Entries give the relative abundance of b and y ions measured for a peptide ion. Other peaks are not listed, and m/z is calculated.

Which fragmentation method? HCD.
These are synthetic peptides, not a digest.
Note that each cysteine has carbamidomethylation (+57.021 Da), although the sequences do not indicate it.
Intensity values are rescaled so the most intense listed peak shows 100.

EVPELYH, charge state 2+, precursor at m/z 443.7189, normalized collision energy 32
156.077 87 [y1]
229.118 11 [b2]
319.140 44 [y2]
329.663 100 [y5^2]
432.224 28 [y3]
561.267 38 [y4]
658.320 39 [y5]

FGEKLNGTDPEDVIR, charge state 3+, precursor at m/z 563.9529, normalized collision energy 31
175.119 10 [y1]
205.097 11 [b2]
288.203 5 [y2]
334.140 5 [b3]
364.701 100 [y6^2]
387.271 14 [y3]
422.214 7 [y7^2]
424.219 2 [b8^2]
462.235 4 [b4]
481.733 9 [b9^2]
502.298 31 [y4]
558.270 3 [y10^2]
575.319 7 [b5]
631.341 26 [y5]
678.859 2 [y12^2]
689.362 7 [b6]
728.394 84 [y6]
743.381 3 [y13^2]
746.383 6 [b7]
758.370 4 [b14^2]
771.892 8 [y14^2]
843.421 12 [y7]
847.431 4 [b8]
944.468 5 [y8]
962.458 16 [b9]
1001.490 2 [y9]
1115.533 2 [y10]

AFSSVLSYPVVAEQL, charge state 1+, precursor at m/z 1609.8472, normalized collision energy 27
260.160 2 [y2]
389.203 1 [y3]
460.240 3 [y4]
492.245 5 [b5]
559.309 5 [y5]
605.329 6 [b6]
692.361 5 [b7]
755.430 100 [y7]
855.425 10 [b8]
918.493 19 [y8]
952.477 2 [b9]
1005.525 5 [y9]
1051.546 4 [b10]
1118.609 4 [y10]
1150.614 4 [b11]
1221.651 3 [b12]
1350.694 2 [b13]
1478.753 2 [b14]

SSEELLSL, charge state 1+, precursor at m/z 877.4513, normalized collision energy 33
132.102 3 [y1]
175.071 10 [b2]
219.134 15 [y2]
304.114 24 [b3]
332.218 4 [y3]
433.157 100 [b4]
546.241 67 [b5]
659.325 12 [b6]
746.357 5 [b7]

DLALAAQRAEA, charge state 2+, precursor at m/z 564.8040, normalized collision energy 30
229.118 66 [b2]
300.155 88 [b3]
413.239 14 [b4]
415.230 3 [y8^2]
420.240 2 [b8^2]
446.236 8 [y4]
484.277 9 [b5]
555.314 2 [b6]
574.294 17 [y5]
645.331 61 [y6]
716.369 100 [y7]
829.453 40 [y8]
839.473 4 [b8]
900.490 31 [y9]
910.510 7 [b9]

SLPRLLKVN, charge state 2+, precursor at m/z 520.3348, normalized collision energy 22
133.061 11 [y1]
201.123 19 [b2]
232.129 17 [y2]
360.224 8 [y3]
404.774 5 [b7^2]
420.277 31 [y7^2]
454.308 100 [b8^2]
680.445 18 [b6]
808.540 39 [b7]
839.546 25 [y7]

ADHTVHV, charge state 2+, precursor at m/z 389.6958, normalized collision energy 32
118.086 31 [y1]
187.071 11 [b2]
255.145 100 [y2]
296.664 55 [y5^2]
324.130 22 [b3]
331.156 17 [b6^2]
354.177 21 [y6^2]
354.214 11 [y3]
425.178 29 [b4]
455.261 29 [y4]
524.246 22 [b5]
592.320 10 [y5]
661.305 10 [b6]

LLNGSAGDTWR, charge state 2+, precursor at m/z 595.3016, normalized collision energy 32
175.119 12 [y1]
227.175 29 [b2]
341.218 4 [b3]
361.198 4 [y2]
462.246 22 [y3]
577.273 5 [y4]
634.294 34 [y5]
705.331 32 [y6]
792.363 23 [y7]
849.385 42 [y8]
963.428 100 [y9]
1076.512 8 [y10]

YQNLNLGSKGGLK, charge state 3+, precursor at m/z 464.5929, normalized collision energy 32
147.113 24 [y1]
260.197 3 [y2]
292.129 35 [b2]
295.187 2 [y6^2]
317.218 4 [y3]
323.698 8 [y7^2]
374.240 28 [y4]
380.240 12 [y8^2]
406.172 11 [b3]
437.261 21 [y9^2]
493.803 17 [y10^2]
502.335 9 [y5]
519.256 6 [b4]
550.825 24 [y11^2]
589.367 17 [y6]
614.854 8 [y12^2]
623.333 2 [b12^2]
633.299 5 [b5]
646.388 100 [y7]
759.472 41 [y8]
873.515 53 [y9]
986.599 5 [y10]
1100.642 1 [y11]

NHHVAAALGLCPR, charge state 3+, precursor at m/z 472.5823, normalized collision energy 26
175.119 4 [y1]
216.605 2 [y3^2]
244.622 4 [b4^2]
252.109 1 [b2]
272.172 8 [y2]
273.147 3 [y4^2]
280.140 16 [b5^2]
301.658 5 [y5^2]
315.659 30 [b6^2]
351.178 39 [b7^2]
358.200 12 [y6^2]
389.168 9 [b3]
393.718 6 [y7^2]
407.720 11 [b8^2]
432.202 21 [y3]
436.230 11 [b9^2]
488.236 8 [b4]
545.286 17 [y4]
559.274 8 [b5]
602.308 100 [y5]
630.311 17 [b6]
701.348 45 [b7]
715.392 21 [y6]
786.429 7 [y7]
814.432 3 [b8]
857.466 7 [y8]
871.453 5 [b9]

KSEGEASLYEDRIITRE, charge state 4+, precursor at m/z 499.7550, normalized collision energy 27
148.060 12 [y1]
345.159 2 [b7^2]
394.243 3 [y6^2]
398.875 6 [y9^3]
402.198 2 [b4]
405.209 2 [y3]
436.570 4 [y10^3]
451.756 9 [y7^2]
516.278 25 [y8^2]
518.293 1 [y4]
531.241 13 [b5]
597.809 100 [y9^2]
602.278 11 [b6]
654.351 22 [y10^2]
689.310 15 [b7]
697.867 17 [y11^2]
733.386 5 [y12^2]
802.394 5 [b8]

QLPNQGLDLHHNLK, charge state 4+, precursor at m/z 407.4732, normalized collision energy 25
147.113 26 [y1]
242.150 16 [b2]
254.485 3 [y6^3]
260.197 6 [y2]
324.682 16 [y5^2]
339.203 17 [b3]
374.240 4 [y3]
381.224 33 [y6^2]
438.738 100 [y7^2]
453.246 15 [b4]
462.581 20 [y12^3]
495.280 36 [y8^2]
511.299 27 [y4]
523.791 93 [y9^2]
638.326 6 [b6]
644.841 5 [y11^2]
648.358 17 [y5]

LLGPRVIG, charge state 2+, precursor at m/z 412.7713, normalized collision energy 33
227.175 7 [b2]
444.293 2 [y4]
537.351 2 [b5]
541.346 9 [y5]
598.367 100 [y6]
636.419 4 [b6]
711.451 25 [y7]

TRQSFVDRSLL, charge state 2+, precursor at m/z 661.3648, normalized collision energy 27
132.102 16 [y1]
245.186 15 [y2]
258.156 19 [b2]
488.319 100 [y4]
495.759 44 [b8^2]
539.275 22 [b9^2]
595.817 40 [b10^2]
603.346 12 [y5]
610.841 14 [y10^2]
702.414 14 [y6]
719.383 15 [b6]
834.410 91 [b7]
849.483 9 [y7]
936.515 23 [y8]
1064.573 52 [y9]